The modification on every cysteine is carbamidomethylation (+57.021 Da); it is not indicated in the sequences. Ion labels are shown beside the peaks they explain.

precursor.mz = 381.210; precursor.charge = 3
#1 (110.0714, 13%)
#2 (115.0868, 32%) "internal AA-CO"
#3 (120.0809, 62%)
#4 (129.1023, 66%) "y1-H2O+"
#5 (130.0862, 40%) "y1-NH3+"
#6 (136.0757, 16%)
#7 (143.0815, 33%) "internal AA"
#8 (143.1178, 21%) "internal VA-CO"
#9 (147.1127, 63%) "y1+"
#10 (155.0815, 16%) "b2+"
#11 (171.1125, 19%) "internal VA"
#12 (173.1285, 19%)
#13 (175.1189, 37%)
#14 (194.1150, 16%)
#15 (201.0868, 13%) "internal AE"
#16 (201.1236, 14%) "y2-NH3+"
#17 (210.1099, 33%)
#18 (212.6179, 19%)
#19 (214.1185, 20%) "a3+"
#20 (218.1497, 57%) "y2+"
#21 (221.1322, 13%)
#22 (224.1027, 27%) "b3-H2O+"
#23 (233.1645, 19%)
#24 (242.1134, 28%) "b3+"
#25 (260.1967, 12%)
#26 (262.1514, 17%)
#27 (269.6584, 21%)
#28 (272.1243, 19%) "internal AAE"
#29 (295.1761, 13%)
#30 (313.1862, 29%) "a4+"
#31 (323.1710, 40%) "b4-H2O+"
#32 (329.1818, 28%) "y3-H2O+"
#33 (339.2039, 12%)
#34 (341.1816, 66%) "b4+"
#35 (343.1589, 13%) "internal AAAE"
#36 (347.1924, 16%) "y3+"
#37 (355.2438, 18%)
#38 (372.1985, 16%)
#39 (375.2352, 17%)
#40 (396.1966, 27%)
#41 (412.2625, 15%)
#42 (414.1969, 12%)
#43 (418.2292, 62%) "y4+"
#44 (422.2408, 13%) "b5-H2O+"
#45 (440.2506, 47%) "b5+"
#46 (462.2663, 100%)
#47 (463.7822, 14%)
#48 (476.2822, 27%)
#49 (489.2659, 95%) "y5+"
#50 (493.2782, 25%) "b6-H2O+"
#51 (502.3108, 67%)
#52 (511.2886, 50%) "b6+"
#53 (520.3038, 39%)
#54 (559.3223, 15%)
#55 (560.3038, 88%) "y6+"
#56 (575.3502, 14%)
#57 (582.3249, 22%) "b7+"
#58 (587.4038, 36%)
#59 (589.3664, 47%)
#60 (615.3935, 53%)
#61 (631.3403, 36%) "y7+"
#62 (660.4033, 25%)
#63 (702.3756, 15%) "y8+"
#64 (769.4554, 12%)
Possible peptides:
- PGSVVAAAAAEAK [90%]
Modifications: none; Molecular formula: C49H84N14O17; Theoretical neutral mass: 1140.6139 Da; Bond coverage: 11 of 12; Precursor neutral mass: 1140.608 Da; Residues whose order the peaks leave open: P1-G2

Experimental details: Sampled organism(s): Homo sapiens. Enzyme used for proteolysis: trypsin. Fragmented using HCD.